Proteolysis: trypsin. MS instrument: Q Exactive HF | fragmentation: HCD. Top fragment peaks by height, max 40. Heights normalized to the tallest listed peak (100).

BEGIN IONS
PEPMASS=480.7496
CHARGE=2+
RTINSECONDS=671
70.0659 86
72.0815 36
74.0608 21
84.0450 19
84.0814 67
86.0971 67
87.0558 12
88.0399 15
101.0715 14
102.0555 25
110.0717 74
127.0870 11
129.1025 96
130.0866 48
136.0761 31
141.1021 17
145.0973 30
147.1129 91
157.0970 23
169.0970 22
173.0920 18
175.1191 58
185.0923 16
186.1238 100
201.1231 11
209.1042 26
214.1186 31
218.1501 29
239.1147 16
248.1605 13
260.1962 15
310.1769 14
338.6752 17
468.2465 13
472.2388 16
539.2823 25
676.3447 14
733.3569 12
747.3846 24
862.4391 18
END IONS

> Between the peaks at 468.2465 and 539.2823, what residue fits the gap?
Gap: 71.0358 | Match: alanine (A) | Residue mass: 71.0371

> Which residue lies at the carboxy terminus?
Lysine, symbol K.

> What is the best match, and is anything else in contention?
NVAHAGYTK (0.99)

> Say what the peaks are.
72.0815  imm(V)
74.0608  imm(T)
84.0814  imm(K-NH3)
87.0558  a1
110.0717  imm(H)
129.1025  y1-H2O
130.0866  y1-NH3
136.0761  imm(Y)
147.1129  y1
186.1238  a2
209.1042  internal AH
214.1186  b2
248.1605  y2
338.6752  y6(2+)
468.2465  y4
472.2388  p-NH3(2+)
539.2823  y5
676.3447  y6
747.3846  y7

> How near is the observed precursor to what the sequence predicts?
Compared with the calculated m/z (480.7485), the error amounts to +2.3 ppm.

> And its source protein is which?
ATP-dependent RNA helicase glh-2 (glh-2, Q966L9, Caenorhabditis elegans), residues 566 to 574.

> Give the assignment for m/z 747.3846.
m/z 747.3846 is labelled y7, which refers to the last 7 residues (AHAGYTK), charge 1+.